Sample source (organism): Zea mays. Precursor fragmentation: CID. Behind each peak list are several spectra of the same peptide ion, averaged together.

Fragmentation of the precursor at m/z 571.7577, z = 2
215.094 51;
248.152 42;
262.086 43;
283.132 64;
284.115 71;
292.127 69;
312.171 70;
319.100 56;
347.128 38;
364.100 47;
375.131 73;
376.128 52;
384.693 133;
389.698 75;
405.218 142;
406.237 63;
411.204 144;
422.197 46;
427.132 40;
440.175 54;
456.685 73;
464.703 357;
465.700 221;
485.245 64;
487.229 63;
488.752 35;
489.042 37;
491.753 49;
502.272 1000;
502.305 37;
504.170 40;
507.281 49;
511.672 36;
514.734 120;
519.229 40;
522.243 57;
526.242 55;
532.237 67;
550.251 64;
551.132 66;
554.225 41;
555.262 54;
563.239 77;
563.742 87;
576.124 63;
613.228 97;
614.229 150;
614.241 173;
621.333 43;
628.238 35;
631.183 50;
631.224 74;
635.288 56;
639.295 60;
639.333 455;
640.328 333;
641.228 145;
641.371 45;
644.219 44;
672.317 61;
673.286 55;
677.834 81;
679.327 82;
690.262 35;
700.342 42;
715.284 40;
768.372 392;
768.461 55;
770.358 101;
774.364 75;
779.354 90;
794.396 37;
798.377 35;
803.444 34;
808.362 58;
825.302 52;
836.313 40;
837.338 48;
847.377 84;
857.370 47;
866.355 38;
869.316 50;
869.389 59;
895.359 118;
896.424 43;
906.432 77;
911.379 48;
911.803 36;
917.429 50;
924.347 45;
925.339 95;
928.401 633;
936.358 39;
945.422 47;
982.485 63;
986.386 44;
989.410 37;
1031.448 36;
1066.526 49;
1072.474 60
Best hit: DVC(+57.02)EHPMVR [99%]
Chemical formula: C46H75N15O15S2; Monoisotopic mass: 1141.5008 Da; Residues whose order the peaks leave open: D1-V2, V8-R9
Assignments: 502.272 (y(4)), 928.401 (y(7)), 639.333 (y(5)), 768.372 (y(6)), 464.703 (y(7)^2+), 640.328 (y(5) isotope), 641.228 (b(5)), 405.218 (y(3)), 384.693 (y(6)^2+), 613.228 (a(5)), 563.742 (precursor-NH3^2+ isotope), 563.239 (precursor-NH3^2+), 375.131 (b(3)), 485.245 (y(4)-NH3), 869.316 (b(7)), 911.379 (y(7)-NH3), 504.170 (b(4)), 427.132 (internal C(+57.02)EH), 347.128 (a(3))